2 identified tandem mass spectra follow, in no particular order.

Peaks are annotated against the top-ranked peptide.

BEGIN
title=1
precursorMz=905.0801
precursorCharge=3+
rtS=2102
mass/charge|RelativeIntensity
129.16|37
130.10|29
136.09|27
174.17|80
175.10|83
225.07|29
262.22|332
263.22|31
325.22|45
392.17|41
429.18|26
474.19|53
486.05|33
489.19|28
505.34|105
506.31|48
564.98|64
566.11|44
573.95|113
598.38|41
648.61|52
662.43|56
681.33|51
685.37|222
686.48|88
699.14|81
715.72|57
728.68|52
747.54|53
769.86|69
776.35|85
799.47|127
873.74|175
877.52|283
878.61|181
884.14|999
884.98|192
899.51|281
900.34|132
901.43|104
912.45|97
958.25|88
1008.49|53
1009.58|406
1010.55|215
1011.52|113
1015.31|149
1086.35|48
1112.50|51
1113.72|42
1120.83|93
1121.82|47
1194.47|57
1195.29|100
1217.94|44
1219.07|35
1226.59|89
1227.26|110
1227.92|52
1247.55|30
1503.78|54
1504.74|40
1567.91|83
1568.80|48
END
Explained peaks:
175.10  y1 +R
262.22  y2 +S
474.19  y4 +PD
685.37  y6 +PN
799.47  y7 +N
912.45  y8 +L
1009.58  y9 +P
505.34  y9²⁺
573.95  y10²⁺ +H
489.19  b5
662.43  b12²⁺
958.25  b17²⁺
1015.31  b18²⁺ +N
1120.83  b20²⁺ +PN
1226.59  b22²⁺ +PD
899.51  parent-H2O³⁺
686.48  y6 M+1
1010.55  y9 M+1
Call: ANM(+15.99)GVSREDVTFEDHPLNPNPDSR
Estimated confidence: 0.90
Formula: C112H173N35O42S
Protein's organism: Homo sapiens

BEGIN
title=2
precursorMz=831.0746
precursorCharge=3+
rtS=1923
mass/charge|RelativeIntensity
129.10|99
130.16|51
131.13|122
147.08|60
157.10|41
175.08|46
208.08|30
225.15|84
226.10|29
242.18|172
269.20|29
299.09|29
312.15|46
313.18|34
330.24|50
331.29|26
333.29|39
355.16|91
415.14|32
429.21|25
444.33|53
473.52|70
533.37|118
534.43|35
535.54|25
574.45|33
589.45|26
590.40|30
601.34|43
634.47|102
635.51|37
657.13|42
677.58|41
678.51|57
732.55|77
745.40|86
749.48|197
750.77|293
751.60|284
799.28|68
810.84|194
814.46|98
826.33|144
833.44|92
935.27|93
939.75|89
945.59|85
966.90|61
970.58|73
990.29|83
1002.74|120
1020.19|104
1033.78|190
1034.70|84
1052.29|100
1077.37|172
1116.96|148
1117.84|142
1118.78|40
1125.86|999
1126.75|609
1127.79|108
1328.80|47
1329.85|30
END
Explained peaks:
147.08  y1 +K
333.29  y3 +GE
732.55  y6 +NRE
1328.80  y11
939.75  y16²⁺
990.29  y17²⁺ +T
1033.78  y18²⁺ +S
1077.37  y19²⁺ +S
1125.86  y20²⁺ +P
242.18  b2 +LQ
129.10  y1-H2O
444.33  y4-H2O
225.15  b2-NH3
1329.85  y11 M+1
Call: LQPSSTSESMDQLLNKNREGEK
Estimated confidence: 0.90
Formula: C101H171N31O40S
Protein's organism: Homo sapiens

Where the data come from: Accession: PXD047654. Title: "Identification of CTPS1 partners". The material is from Homo sapiens. The sample was digested using trypsin. Acquisition: HCD on Orbitrap Fusion. Fragments were measured at unit resolution, so match them within 0.5 m/z.